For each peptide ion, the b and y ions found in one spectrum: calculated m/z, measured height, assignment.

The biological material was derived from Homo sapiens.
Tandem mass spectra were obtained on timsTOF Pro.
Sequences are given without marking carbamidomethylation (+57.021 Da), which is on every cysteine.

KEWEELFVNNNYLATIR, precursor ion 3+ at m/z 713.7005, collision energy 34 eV
573.37, 100 <y(5)>
531.27, 84 <b(8)++>
460.29, 59 <y(4)>
783.86, 52 <b(12)++>
645.31, 48 <b(10)++>
815.39, 47 <b(6)>
736.44, 43 <y(6)>
962.46, 38 <b(7)>
1061.53, 38 <b(8)>
389.25, 37 <y(3)>
964.52, 36 <y(8)>
539.79, 28 <y(9)++>
573.27, 26 <b(4)>
702.31, 26 <b(5)>
1078.56, 25 <y(9)>
702.33, 24 <b(11)++>
444.22, 20 <b(3)>
850.48, 15 <y(7)>

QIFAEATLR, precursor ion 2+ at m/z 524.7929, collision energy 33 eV
660.37, 100 <y(6)>
589.33, 82 <y(5)>
389.25, 67 <y(3)>
807.44, 67 <y(7)>
920.52, 38 <y(8)>

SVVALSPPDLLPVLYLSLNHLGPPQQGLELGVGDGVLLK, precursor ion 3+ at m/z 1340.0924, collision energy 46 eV
557.33, 100 <b(6)>
470.30, 76 <b(5)>
357.21, 34 <b(4)>
654.38, 24 <b(7)>
1014.07, 20 <y(20)++>
529.37, 17 <y(5)>
1171.15, 16 <y(23)++>
286.18, 14 <b(3)>
1065.10, 14 <b(20)++>
889.00, 12 <y(18)++>
701.42, 9 <y(7)>
970.59, 8 <y(10)>
1092.63, 8 <b(11)>
860.49, 8 <y(17)++>
979.55, 7 <b(10)>
1659.43, 6 <b(32)++>
1309.22, 2 <y(25)++>

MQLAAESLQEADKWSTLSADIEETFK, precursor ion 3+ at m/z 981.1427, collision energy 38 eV
985.47, 100 <y(17)++>
731.34, 86 <b(7)>
766.40, 77 <y(6)>
952.46, 65 <y(8)>
881.43, 63 <y(7)>
1341.66, 62 <y(24)++>
515.26, 55 <b(5)>
294.18, 54 <y(2)>
708.35, 52 <b(13)++>
1214.08, 49 <y(21)++>
627.32, 45 <y(11)++>
1249.60, 44 <y(22)++>
444.23, 43 <b(4)>
951.97, 39 <b(17)++>
373.19, 38 <b(3)>
1101.52, 37 <b(10)>
844.90, 29 <b(15)++>
1039.49, 15 <y(9)>
1149.56, 7 <y(20)++>

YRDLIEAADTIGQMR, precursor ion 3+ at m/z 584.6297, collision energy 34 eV
790.41, 100 <b(6)>
434.22, 94 <y(3)>
661.37, 83 <b(5)>
491.24, 65 <y(4)>
891.44, 60 <y(8)>
435.20, 56 <b(3)>
548.28, 53 <b(4)>
861.45, 27 <b(7)>

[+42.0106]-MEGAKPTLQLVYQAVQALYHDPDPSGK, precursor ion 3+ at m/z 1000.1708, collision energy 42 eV
786.91, 100 <b(14)++>
499.75, 90 <b(9)++>
431.16, 77 <b(4)>
1001.01, 74 <y(18)++>
836.44, 74 <b(15)++>
600.29, 72 <y(11)++>
1111.58, 68 <b(10)>
600.30, 64 <y(6)>
1220.63, 63 <y(22)++>
1306.15, 58 <b(23)++>
388.22, 55 <y(4)>
852.38, 54 <y(8)>
998.50, 49 <b(9)>
605.83, 48 <b(11)++>
715.33, 43 <y(7)>
1200.11, 36 <b(21)++>
1199.57, 25 <y(11)>
1015.45, 21 <y(9)>

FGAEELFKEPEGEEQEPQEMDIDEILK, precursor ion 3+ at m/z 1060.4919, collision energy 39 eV
665.83, 100 <y(11)++>
796.86, 75 <b(14)++>
925.41, 74 <b(16)++>
1233.60, 74 <y(10)>
617.35, 73 <y(5)>
647.30, 69 <b(6)>
617.31, 61 <y(10)++>
1064.98, 53 <y(18)++>
1282.06, 53 <b(22)++>
794.37, 48 <b(7)>
1330.66, 44 <y(11)>
732.34, 41 <b(13)++>
794.38, 39 <y(13)++>
730.35, 39 <y(12)++>
1105.54, 39 <y(9)>
922.47, 38 <b(8)>
1129.50, 38 <y(19)++>
1193.55, 36 <y(20)++>
1037.97, 31 <b(18)++>
845.46, 31 <y(7)>
730.43, 17 <y(6)>

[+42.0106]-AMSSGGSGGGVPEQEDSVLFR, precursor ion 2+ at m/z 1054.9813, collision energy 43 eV
476.18, 100 <b(5)>
1219.60, 86 <y(10)>
245.10, 82 <b(2)>
435.27, 71 <y(3)>
534.34, 71 <y(4)>
677.26, 69 <b(8)>
993.50, 67 <y(8)>
734.28, 65 <b(9)>
890.37, 60 <b(11)>
620.23, 48 <b(7)>
1375.69, 32 <y(12)>
791.30, 28 <b(10)>
533.20, 16 <b(6)>
736.40, 16 <y(6)>
1489.73, 10 <y(14)>
865.44, 8 <y(7)>

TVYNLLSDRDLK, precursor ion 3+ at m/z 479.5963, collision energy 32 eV
618.83, 100 <y(10)++>
733.38, 84 <y(6)>
423.74, 82 <y(7)++>
531.32, 72 <y(4)>
260.20, 63 <y(2)>
846.47, 54 <y(7)>
375.22, 51 <y(3)>
959.55, 40 <y(8)>
646.35, 39 <y(5)>

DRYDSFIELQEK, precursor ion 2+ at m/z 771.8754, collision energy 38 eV
517.30, 100 <y(4)>
435.20, 89 <b(3)>
404.21, 79 <y(3)>
759.42, 79 <y(6)>
1108.55, 66 <y(9)>
993.53, 64 <y(8)>
1267.60, 61 <b(10)>
646.34, 55 <y(5)>
1139.54, 53 <b(9)>
784.33, 43 <b(6)>
897.41, 22 <b(7)>
1396.64, 11 <b(11)>
1026.45, 8 <b(8)>

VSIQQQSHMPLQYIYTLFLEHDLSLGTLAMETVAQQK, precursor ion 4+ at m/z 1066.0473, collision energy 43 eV
403.23, 100 <y(3)>
689.35, 80 <b(12)++>
770.88, 50 <b(13)++>
934.47, 50 <y(8)>
610.32, 43 <y(11)++>
467.74, 42 <y(8)++>
674.38, 42 <y(6)>
1005.50, 40 <y(9)>
474.27, 37 <y(4)>
827.42, 37 <b(14)++>
803.43, 31 <y(7)>
1476.77, 28 <y(14)>
559.80, 28 <y(10)++>
1304.67, 26 <y(23)++>
1039.50, 24 <b(9)>
1219.64, 23 <y(11)>
573.34, 22 <y(5)>
959.48, 21 <b(16)++>

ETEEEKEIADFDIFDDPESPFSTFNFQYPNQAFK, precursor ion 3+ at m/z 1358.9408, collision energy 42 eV
365.22, 100 <y(3)>
746.32, 81 <b(6)>
704.37, 72 <y(6)>
1059.48, 57 <b(9)>
867.44, 20 <y(7)>
1504.72, 8 <y(12)>

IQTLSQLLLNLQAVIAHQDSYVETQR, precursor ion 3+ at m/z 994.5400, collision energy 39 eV
986.50, 100 <y(17)++>
1043.04, 86 <y(18)++>
723.85, 84 <y(12)++>
343.20, 77 <b(3)>
456.28, 76 <b(4)>
1263.67, 75 <y(22)++>
1099.58, 72 <y(19)++>
773.39, 66 <y(13)++>
1156.12, 65 <y(20)++>
872.93, 58 <y(15)++>
1010.62, 58 <b(9)>
632.34, 54 <y(5)>
897.54, 53 <b(8)>
1220.15, 47 <y(21)++>
543.31, 41 <b(5)>
1370.74, 38 <y(24)++>
303.18, 22 <y(2)>
242.15, 19 <b(2)>
784.46, 15 <b(7)>
671.37, 10 <b(6)>
404.23, 7 <y(3)>

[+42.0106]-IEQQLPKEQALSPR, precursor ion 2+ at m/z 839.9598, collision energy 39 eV
654.35, 100 <b(5)>
879.49, 86 <b(7)>
1025.57, 84 <y(9)>
1136.59, 77 <b(9)>
541.26, 69 <b(4)>
543.32, 63 <y(5)>
671.38, 60 <y(6)>
1207.63, 57 <b(10)>
1008.54, 21 <b(8)>